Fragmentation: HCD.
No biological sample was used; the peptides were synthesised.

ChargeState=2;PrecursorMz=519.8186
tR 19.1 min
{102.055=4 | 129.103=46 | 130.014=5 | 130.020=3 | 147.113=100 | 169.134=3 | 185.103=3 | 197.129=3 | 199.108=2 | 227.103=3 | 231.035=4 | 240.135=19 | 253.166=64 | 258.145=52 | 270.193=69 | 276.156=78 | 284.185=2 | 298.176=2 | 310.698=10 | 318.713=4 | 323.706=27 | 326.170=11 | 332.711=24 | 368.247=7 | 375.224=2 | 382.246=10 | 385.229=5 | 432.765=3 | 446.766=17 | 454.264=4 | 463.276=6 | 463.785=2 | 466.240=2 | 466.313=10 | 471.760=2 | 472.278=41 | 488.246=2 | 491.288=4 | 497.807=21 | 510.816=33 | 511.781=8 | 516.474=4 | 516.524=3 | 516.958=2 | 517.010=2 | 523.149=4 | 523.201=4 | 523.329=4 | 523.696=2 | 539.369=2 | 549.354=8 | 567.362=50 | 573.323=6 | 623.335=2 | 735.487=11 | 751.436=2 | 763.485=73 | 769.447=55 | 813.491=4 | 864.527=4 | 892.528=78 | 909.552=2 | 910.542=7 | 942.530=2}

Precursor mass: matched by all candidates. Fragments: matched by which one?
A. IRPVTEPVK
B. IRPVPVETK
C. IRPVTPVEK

C: IRPVTPVEK. Counting the matched b and y ions gives 12 for A, 9 for B and 17 for C.

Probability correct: 0.99
Explained peaks:
  102.055 Imm-E
  129.103 y1-18
  147.113 y1
  169.134 int(PV-28)
  197.129 int(PV)
  199.108 int(TP)
  253.166 b2-17
  258.145 y2-18
  270.193 b2
  276.156 y2
  284.185 b5^2+
  298.176 int(PVT)
  323.706 b6-18^2+
  326.170 int(PVE)
  332.711 b6^2+
  375.224 y3
  382.246 b7^2+
  385.229 y7^2+
  446.766 b8^2+
  454.264 y4-18
  463.276 y8^2+
  466.313 b4
  472.278 y4
  510.816 p-18^2+
  539.369 a5
  549.354 b5-18
  567.362 b5
  573.323 y5
  735.487 a7
  751.436 y7-18
  763.485 b7
  769.447 y7
  864.527 a8
  892.528 b8